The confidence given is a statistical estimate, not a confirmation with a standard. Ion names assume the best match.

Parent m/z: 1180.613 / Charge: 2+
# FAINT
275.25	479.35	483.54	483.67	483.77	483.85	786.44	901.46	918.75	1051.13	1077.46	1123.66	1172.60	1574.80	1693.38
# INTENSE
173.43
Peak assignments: y8 at 786.44, y9 at 901.46, b14 at 1574.80
Best match: DFGEVIKEITDIVDGPISGEVK
Confidence: low
Not ruled out: none
Precursor neutral mass: 2359.211 Da

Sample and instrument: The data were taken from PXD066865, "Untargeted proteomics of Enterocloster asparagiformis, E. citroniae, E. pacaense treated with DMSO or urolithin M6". Sample details: material: cell lysate; treatment: vehicle (DMSO); time: 4 h. Proteolysis: trypsin. Instrument for these spectra: Orbitrap Fusion.